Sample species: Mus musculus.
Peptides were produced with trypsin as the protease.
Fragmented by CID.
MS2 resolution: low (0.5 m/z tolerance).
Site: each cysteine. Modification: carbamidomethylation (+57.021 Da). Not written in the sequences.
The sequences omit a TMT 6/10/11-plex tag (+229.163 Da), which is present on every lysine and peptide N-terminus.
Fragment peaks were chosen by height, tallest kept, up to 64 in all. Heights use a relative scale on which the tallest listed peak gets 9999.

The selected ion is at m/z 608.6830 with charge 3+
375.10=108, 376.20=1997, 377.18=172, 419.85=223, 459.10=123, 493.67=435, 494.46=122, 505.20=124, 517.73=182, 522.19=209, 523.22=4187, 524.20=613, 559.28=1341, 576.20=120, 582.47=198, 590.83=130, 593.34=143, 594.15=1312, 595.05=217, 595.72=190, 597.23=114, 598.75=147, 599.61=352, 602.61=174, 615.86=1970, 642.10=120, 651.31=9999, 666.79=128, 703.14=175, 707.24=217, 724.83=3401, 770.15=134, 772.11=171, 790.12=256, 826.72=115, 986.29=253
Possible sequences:
- DASLSSPVMLAFK [99%]
Modified residues: only the fixed ones
Elemental formula: C77[13C]8H140N16[15N]2O23S
Calculated monoisotopic mass: 1823.0269 Da
Error: +0.2 ppm
Matched intensity: 89%
Cleavages seen: 6 of 12
Protein: Translin-associated protein X (Tsnax, Q9QZE7)
Residues: 28-40
Protein's organism: Mus musculus
Observed mass: 1823.027 Da
Marked peaks:
y1+ 376.20
y1+ isotope 377.18
y5++ 419.85
b8++ 493.67
y2+ 523.22
y2+ isotope 524.20
b9++ 559.28
y3+ 594.15
y3+ isotope 595.05
b10++ 615.86
b11++ 651.31
y4+ 707.24
b12++ 724.83
b6+ 790.12
b8+ 986.29